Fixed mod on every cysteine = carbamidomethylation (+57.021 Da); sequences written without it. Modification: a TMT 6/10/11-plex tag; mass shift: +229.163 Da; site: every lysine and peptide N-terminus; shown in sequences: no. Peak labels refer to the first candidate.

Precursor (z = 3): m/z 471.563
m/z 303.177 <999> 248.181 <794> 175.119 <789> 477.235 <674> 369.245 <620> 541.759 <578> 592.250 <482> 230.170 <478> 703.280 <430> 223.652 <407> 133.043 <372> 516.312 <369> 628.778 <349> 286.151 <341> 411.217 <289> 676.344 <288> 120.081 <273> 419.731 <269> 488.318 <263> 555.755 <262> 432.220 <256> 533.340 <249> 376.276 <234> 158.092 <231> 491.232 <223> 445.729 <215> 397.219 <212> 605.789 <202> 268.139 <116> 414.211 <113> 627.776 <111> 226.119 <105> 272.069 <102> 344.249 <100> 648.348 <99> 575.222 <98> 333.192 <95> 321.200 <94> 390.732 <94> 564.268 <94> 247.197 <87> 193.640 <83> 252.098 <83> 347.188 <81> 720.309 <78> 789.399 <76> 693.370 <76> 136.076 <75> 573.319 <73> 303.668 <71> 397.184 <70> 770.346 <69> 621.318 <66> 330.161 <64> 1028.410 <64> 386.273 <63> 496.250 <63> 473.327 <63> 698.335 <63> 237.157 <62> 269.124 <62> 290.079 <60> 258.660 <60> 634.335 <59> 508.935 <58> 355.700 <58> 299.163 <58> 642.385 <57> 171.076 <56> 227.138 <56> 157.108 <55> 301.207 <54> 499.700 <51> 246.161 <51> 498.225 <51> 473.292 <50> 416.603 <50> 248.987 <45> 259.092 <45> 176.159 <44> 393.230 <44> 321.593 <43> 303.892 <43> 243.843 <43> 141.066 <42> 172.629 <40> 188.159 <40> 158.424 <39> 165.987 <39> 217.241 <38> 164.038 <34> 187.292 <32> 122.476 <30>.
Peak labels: 120.081: imm(F), 133.043: imm(C(cam)), 157.108: y1-H2O+, 158.092: y1-NH3+, 175.119: y1+, 193.640: b1++, 230.170: intact tag, 258.660: b2-NH3++, 286.151: y2-NH3+, 303.177: y2+, 347.188: b3++, 386.273: b1+, 411.217: b4++, 414.211: y3-H2O+, 432.220: y3+, 491.232: b5++, 516.312: b2-NH3+, 533.340: b2+, 555.755: b6++, 575.222: y4-NH3+, 592.250: y4+, 676.344: b3-NH3+, 693.370: b3+, 703.280: y5-NH3+, 720.309: y5+
Putative peptide: RFCQCEQR 99%
PTMs: only the fixed ones
Explained intensity: 46%
Measured neutral mass: 1411.667 Da
Order taken from the database: none

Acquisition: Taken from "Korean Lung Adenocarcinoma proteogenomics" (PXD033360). The sample is from Homo sapiens. Proteins were proteolysed with trypsin. Acquisition: HCD on Q Exactive.